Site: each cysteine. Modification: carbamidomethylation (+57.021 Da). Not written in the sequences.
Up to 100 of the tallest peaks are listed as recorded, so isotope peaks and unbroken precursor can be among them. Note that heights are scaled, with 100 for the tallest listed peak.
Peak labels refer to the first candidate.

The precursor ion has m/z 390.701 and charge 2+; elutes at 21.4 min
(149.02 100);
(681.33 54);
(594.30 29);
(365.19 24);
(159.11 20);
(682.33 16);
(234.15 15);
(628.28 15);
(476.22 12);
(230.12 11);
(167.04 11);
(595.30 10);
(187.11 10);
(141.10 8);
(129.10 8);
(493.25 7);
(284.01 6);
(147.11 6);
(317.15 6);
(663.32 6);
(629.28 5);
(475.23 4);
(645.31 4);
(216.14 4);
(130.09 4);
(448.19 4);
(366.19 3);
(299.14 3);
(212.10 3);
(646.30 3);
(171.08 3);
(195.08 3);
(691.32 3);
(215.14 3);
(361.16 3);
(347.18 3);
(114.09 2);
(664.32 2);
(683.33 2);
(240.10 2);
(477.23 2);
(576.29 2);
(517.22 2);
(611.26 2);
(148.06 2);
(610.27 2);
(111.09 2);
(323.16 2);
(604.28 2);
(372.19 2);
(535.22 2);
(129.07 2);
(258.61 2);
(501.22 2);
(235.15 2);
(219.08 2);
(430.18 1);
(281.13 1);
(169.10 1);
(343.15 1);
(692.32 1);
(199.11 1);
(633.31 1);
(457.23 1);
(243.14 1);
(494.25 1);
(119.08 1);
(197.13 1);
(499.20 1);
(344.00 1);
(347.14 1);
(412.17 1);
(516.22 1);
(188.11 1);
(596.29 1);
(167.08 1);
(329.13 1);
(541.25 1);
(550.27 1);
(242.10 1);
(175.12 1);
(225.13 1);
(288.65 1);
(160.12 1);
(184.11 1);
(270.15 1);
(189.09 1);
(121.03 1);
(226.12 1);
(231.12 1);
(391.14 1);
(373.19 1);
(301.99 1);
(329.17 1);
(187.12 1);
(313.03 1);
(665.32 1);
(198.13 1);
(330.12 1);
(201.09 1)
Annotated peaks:
* 129.10 = y1-H2O+
* 130.09 = y1-NH3+
* 147.11 = y1+
* 159.11 = a2+
* 160.12 = a2+ isotope
* 169.10 = b2-H2O+
* 171.08 = int(ST-H2O)
* 187.11 = b2+
* 188.11 = b2+ isotope
* 189.09 = int(ST)
* 212.10 = int(TQ-H2O)
* 216.14 = y2-H2O+
* 219.08 = int(MS)
* 230.12 = int(TQ)
* 231.12 = int(TQ) isotope
* 234.15 = y2+
* 235.15 = y2+ isotope
* 270.15 = b3-H2O+
* 288.65 = y5-H2O++
* 299.14 = int(STQ-H2O)
* 317.15 = int(STQ)
* 329.13 = int(QMS-H2O)
* 343.15 = int(TQM-H2O)
* 347.14 = int(QMS)
* 347.18 = y3-H2O+
* 361.16 = int(TQM)
* 365.19 = y3+
* 366.19 = y3+ isotope
* 448.19 = int(STQM)
* 475.23 = y4-H2O+
* 476.22 = y4-NH3+
* 477.23 = y4-NH3+ isotope
* 493.25 = y4+
* 494.25 = y4+ isotope
* 576.29 = y5-H2O+
* 594.30 = y5+
* 595.30 = y5+ isotope
* 663.32 = y6-H2O+
* 664.32 = y6-H2O+ isotope
* 665.32 = y6-H2O+ 2nd isotope
* 681.33 = y6+
* 682.33 = y6+ isotope
Leading candidate: VSTQMSK
Match probability: 0.99
PTMs: none | Matched intensity: 57% | Source protein: Follistatin-related protein 4 (FSTL4, Q6MZW2) | Location: 381-387 | Taxon: Homo sapiens | Neutral mass: 779.387 Da

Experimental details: Sample from Homo sapiens. Fragmentation | HCD.